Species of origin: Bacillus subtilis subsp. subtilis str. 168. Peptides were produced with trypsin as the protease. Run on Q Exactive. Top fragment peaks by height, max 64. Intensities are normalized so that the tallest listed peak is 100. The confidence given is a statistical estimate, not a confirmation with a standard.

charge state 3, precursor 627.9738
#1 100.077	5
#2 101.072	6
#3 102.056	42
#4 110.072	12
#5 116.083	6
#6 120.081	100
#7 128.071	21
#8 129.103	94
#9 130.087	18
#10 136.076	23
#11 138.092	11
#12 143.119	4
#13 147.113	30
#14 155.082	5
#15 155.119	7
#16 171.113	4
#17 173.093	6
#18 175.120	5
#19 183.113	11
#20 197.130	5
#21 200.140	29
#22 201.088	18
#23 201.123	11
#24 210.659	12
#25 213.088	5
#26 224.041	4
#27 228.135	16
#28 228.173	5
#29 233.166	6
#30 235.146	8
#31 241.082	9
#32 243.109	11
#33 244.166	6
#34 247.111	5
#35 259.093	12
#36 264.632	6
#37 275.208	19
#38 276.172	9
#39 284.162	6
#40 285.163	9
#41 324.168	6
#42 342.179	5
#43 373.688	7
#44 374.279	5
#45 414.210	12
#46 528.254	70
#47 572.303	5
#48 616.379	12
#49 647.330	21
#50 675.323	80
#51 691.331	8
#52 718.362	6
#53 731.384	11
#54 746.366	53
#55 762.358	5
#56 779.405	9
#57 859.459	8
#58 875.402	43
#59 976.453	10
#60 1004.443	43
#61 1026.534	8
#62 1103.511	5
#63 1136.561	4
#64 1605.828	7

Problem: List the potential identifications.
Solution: RQENFAEEVM[Dioxidation]NQVKK
Reliability: fairly high, 90%

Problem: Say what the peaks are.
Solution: 101.072 is imm. Q | 102.056 is imm. E | 120.081 is imm. F | 129.103 is y1-H2O | 130.087 is y1-NH3 | 147.113 is y1 | 173.093 is int(AE-CO) | 200.140 is int(QV-CO) | 201.088 is int(AE) | 228.135 is int(QV) | 228.173 is int(VK) | 241.082 is int(EE-H2O) | 243.109 is int(NQ) | 259.093 is int(EE) | 264.632 is b4++ | 275.208 is y2 | 285.163 is b2 | 342.179 is int(NQV) | 373.688 is b6++ | 374.279 is y3 | 414.210 is b3 | 528.254 is b4 | 616.379 is y5 | 647.330 is a5 | 675.323 is b5 | 718.362 is a6 | 746.366 is b6 | 779.405 is y6 | 875.402 is b7 | 976.453 is a8 | 1004.443 is b8 | 1103.511 is b9 | 1136.561 is y9

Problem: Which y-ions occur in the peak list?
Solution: y1, y2, y3, y5, y6 and y9.

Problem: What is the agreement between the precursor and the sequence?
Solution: Compared with the calculated m/z (627.9756), the error amounts to -2.9 ppm.